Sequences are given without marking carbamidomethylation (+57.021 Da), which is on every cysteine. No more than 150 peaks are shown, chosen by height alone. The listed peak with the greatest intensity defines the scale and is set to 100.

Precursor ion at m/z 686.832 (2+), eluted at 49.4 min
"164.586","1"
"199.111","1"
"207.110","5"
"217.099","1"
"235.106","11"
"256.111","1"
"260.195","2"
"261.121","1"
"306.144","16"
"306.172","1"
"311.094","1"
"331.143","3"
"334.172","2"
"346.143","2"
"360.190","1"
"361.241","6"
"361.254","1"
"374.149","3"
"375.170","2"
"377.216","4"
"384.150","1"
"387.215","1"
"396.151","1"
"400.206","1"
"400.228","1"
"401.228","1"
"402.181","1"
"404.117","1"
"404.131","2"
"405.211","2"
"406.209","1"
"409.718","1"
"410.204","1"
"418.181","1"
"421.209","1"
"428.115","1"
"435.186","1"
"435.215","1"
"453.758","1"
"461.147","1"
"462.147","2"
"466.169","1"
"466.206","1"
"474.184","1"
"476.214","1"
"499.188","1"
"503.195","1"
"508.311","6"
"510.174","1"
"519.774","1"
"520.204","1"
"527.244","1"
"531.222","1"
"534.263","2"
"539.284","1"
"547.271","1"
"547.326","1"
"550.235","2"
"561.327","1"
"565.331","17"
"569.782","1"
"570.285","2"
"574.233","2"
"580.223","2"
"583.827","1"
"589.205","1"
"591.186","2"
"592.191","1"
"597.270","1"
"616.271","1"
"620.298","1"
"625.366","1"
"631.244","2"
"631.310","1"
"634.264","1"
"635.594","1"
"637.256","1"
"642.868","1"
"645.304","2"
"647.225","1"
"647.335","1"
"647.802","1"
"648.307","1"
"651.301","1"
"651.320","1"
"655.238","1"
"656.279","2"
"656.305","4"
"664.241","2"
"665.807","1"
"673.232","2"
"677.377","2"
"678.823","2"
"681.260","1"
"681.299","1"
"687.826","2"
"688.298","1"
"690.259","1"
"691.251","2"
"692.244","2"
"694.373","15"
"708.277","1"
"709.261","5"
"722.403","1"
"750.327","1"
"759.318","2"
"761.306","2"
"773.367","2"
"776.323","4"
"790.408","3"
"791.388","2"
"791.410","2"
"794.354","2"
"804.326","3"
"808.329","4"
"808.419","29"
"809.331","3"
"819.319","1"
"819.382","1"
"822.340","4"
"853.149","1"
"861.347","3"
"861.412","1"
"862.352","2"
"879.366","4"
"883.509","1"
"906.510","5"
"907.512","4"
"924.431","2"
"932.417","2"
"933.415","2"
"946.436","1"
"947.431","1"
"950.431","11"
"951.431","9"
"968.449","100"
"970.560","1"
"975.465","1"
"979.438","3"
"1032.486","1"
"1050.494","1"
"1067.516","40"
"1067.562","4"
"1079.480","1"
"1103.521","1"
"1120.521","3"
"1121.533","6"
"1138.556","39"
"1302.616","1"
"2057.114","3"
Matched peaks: 260.195: y2+; 361.241: y3+; 508.311: y4+; 565.331: y5+; 694.373: y6+; 808.419: y7+; 968.449: y8+; 1067.516: y9+; 534.263: y9++; 1138.556: y10+; 569.782: y10++; 651.320: y11++; 235.106: b2+; 306.144: b3+; 405.211: b4+; 808.329: b7+; 547.326: y5-H2O+; 790.408: y7-H2O+; 791.388: y7-NH3+; 950.431: y8-H2O+; 476.214: y8-NH3++; 1050.494: y9-NH3+; 1121.533: y10-NH3+; 217.099: b2-H2O+; 207.110: a2+; 377.216: a4+; 331.143: int. AVC; 374.149: int. VCN; 435.186: int. EGFT; 461.147: int. CNEG; 791.410: y7-H2O+ M+1; 809.331: b7+ M+1; 951.431: y8-H2O+ M+1
Assignment: AYAVCNEGFTLK 99%
Modified residues: only the fixed ones; Elemental formula: C61H93N15O19S; Intensity explained: 66%; Measured neutral mass: 1371.649 Da; Residues the ladder does not order: L11-K12

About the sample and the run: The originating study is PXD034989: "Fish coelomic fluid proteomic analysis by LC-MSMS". The digestion used trypsin. MS used: timsTOF Pro.